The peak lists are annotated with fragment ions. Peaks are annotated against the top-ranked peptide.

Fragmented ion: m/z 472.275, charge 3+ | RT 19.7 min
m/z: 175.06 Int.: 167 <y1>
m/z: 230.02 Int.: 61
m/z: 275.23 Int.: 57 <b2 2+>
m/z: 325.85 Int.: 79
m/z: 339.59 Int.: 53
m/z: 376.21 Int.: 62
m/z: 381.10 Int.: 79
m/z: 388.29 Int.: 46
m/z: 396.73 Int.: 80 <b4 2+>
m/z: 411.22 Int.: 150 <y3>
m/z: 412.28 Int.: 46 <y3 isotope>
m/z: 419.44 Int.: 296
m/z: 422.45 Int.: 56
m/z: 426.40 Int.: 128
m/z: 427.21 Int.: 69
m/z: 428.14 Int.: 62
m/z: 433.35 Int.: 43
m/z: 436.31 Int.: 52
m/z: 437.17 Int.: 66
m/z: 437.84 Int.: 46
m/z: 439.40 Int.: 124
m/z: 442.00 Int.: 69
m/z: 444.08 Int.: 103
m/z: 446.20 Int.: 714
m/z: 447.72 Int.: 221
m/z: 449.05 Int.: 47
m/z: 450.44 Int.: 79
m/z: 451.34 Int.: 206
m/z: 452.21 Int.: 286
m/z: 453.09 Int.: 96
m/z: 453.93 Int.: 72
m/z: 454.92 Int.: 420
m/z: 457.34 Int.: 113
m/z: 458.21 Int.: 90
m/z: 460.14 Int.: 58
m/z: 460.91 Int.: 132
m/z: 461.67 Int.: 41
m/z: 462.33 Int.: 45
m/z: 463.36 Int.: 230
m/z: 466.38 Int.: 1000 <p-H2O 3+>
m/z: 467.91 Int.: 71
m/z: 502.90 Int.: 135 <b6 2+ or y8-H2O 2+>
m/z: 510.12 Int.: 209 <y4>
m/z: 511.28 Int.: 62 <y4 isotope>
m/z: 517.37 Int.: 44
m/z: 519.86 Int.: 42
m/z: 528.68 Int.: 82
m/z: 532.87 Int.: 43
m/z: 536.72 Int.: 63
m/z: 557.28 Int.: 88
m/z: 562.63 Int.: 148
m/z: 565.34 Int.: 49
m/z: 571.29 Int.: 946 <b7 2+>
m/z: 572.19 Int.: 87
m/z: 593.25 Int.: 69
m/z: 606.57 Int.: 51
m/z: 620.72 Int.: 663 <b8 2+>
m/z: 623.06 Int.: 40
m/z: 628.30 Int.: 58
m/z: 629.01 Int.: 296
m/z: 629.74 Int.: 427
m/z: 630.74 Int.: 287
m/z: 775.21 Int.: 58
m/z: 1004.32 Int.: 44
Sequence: (tmt)-YRENIVHVR (prob. 99%)
Elemental formula: C60[13C]4H104N19[15N]O16; Monoisotopic mass: 1413.8044 Da; Share of listed intensity explained: 35%; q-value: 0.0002; Protein match: Rab GTPase-binding effector protein 1 (Rabep1, O35551); Species: Mus musculus; Residues whose order the peaks leave open: Y1-R2, E3-N4

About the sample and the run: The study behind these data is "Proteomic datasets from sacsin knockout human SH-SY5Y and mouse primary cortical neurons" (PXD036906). The sample was taken from Mus musculus. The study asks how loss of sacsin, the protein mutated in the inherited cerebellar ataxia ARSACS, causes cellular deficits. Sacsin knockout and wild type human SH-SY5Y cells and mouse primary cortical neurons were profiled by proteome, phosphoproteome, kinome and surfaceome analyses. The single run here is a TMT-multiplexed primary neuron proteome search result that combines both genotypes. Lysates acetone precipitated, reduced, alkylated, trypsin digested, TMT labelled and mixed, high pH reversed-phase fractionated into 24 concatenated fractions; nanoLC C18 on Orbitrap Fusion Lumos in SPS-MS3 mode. Proteins were subjected to digestion with trypsin. MS/MS fragmentation: CID. Expect fragment mass errors of up to 0.5 m/z.